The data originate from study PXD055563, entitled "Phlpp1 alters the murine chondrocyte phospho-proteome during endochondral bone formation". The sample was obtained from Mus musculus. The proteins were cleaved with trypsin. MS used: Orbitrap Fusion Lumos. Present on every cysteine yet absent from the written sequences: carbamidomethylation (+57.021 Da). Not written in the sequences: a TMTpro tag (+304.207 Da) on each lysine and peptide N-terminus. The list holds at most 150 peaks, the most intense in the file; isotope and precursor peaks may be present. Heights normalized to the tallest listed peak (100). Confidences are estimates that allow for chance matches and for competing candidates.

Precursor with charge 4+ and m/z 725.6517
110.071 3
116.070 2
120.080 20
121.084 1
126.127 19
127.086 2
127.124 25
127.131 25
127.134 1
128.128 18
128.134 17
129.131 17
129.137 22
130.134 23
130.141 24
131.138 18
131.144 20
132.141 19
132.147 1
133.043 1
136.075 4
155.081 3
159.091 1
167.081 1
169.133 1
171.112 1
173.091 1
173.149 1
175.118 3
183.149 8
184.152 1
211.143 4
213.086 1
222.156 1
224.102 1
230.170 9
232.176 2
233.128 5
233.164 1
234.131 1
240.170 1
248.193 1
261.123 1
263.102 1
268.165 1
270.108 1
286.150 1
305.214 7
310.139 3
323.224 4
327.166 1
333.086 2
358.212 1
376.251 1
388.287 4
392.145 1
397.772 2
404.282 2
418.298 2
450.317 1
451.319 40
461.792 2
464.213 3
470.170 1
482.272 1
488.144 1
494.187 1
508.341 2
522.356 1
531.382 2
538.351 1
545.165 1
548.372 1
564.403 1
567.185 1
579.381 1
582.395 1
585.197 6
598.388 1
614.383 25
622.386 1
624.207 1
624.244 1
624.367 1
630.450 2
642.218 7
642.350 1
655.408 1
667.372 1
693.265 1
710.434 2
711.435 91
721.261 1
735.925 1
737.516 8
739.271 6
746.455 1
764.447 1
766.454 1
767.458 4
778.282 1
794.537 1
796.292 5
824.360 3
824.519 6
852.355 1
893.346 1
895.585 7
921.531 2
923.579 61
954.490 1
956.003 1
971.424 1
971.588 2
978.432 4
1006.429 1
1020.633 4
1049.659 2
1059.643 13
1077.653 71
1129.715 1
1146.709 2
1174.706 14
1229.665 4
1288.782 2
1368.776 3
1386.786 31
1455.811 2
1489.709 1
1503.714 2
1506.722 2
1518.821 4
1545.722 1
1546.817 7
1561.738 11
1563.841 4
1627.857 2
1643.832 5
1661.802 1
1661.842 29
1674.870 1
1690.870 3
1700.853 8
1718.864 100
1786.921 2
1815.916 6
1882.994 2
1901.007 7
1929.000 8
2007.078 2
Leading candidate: KGEPGPPDCDGPLFLPYK - 99%
Mods: only the fixed ones; Calculated monoisotopic mass: 2898.5771 Da; Mass error: +0.2 ppm; Bond coverage: 16 of 17; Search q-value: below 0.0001; From protein: Ribosome-binding protein 1 (Rrbp1, Q99PL5); Position in protein: 837-854; Species: Mus musculus; Observed mass: 2898.578 Da
Assigned peaks:
Imm-F	120.08
Imm-F isotope	121.08
tag reporter	126.13
int(PG-CO)	127.09
tag reporter	127.12
tag reporter	127.13
tag reporter	127.13
tag reporter	128.13
tag reporter	128.13
tag reporter	129.13
tag reporter	129.14
tag reporter	130.13
tag reporter	130.14
tag reporter	131.14
tag reporter	131.14
tag reporter	132.14
tag reporter	132.15
Imm-C(cam)	133.04
Imm-Y	136.08
int(PG)	155.08
int(PL-CO)	183.15
int(PL-CO) isotope	184.15
int(PL)	211.14
int(PD)	213.09
int(PY-CO)	233.13
int(PY-CO) isotope	234.13
int(PY)	261.12
int(GPL)	268.17
int(DGP)	270.11
intact tag	305.21
int(PPD)	310.14
int(CDG)	333.09
int(PLF)	358.21
b2++	397.77
y1	451.32
int(PGPPD)	464.21
int(PPDC)	470.17
int(PDCD)	488.14
int(PDCDG)	545.17
int(PPDCD)	585.20
y2	614.38
int(PGPPDC)	624.24
int(PPDCDG)	642.22
y3	711.44
b1	737.52
b2	794.54
y4	824.52
a3	895.59
b3	923.58
b13-H2O++	956.00
y5	971.59
b4	1020.63
a5	1049.66
b5-H2O	1059.64
b5	1077.65
a6	1146.71
b6	1174.71
b8-H2O	1368.78
b8	1386.79
a9	1518.82
b9	1546.82
b10-H2O	1643.83
b10	1661.84
a11	1690.87
b11-H2O	1700.85
b11	1718.86
b12	1815.92
a13	1901.01
b13	1929.00